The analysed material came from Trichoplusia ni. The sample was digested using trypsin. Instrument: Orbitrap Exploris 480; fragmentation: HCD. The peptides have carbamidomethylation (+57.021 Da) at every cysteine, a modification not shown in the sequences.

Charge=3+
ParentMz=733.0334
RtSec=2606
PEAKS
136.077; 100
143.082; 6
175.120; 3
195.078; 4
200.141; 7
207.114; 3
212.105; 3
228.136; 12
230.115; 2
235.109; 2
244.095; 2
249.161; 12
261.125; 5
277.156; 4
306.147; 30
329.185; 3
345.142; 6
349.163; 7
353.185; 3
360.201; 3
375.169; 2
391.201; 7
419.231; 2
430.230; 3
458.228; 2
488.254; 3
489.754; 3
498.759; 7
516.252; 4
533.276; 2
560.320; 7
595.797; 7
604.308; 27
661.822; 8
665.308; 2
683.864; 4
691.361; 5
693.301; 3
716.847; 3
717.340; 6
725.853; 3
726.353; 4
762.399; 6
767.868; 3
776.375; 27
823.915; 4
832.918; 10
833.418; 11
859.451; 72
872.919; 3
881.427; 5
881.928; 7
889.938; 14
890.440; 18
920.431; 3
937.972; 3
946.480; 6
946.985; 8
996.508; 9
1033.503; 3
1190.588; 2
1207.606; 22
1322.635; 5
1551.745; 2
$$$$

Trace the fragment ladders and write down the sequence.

The precursor ion at m/z 733.0334 carries charge 3+, so its neutral mass is 2196.078 Da.

y series, read from the C-terminus, beginning at water plus a proton (19.018):
y1 175.120: +156.102 = R
y3 360.201: +185.081 = possibly A + N, or G + Q
y5 560.320: +200.119 = possibly L/I + S, or T + V
y6 691.361: +131.041 = M
y7 762.399: +71.038 = A
y8 859.451: +97.052 = P
y9 996.508: +137.057 = H
y11 1207.606: +211.098 = possibly N + P
y12 1322.635: +115.029 = D
y14 1551.745: +229.110 = possibly Q + T
Gap from the last y ion to MH+: 645.34 = a stretch of undetermined residues

b ions: N-terminus first, starting mass one proton (1.007):
b2 143.082: +142.075 = a mass that would fit A + A
b3 306.147: +163.065 = Y
b4 419.231: +113.084 = L/I
b5 533.276: +114.045 = N

Given the precursor mass, the b ion at 533.276 and the y ion at 1551.745 break bonds that are 113.07 apart: L/I

Together the steps give [142.075]YLNL[229.110]D[211.098]HPAM[200.119][185.081]R, with each open stretch written as its mass. Read L as L or I.

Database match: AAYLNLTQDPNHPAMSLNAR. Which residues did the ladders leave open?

142.075: AA, 142.074 by calculation
229.110: TQ, 229.106 by calculation
211.098: PN, 211.096 by calculation
200.119: SL, 200.116 by calculation
185.081: NA, 185.080 by calculation
Calculated mass 2196.075 Da; observed 2196.078 Da.

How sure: near certain
Fragment annotation:
136.077: imm. Y
143.082: b2+
175.120: y1+
200.141: LN-CO internal
207.114: AY-CO internal
212.105: PN internal
228.136: LN internal
230.115: TQ internal
235.109: AY internal
244.095: QD internal
249.161: YL-CO internal
277.156: YL internal
306.147: b3+
329.185: NLT internal
345.142: TQD internal
349.163: PNH internal
360.201: y3+
391.201: YLN internal
419.231: b4+
430.230: y8++
458.228: LTQD internal
489.754: y9-H2O++
498.759: y9++
516.252: b5-NH3+
533.276: b5+
560.320: y5+
595.797: y11-NH3++
604.308: y11++
661.822: y12++
691.361: y6+
716.847: y13-H2O++
717.340: y13-NH3++
725.853: y13++
726.353: y13++ 13C
762.399: y7+
767.868: y14-NH3++
776.375: y14++
823.915: y15-H2O++
832.918: y15++
833.418: y15++ 13C
859.451: y8+
881.427: y16-NH3++
881.928: y16-NH3++ 13C
889.938: y16++
890.440: y16++ 13C
937.972: y17-NH3++
946.480: y17++
946.985: y17++ 13C
996.508: y9+
1190.588: y11-NH3+
1207.606: y11+
1322.635: y12+
1551.745: y14+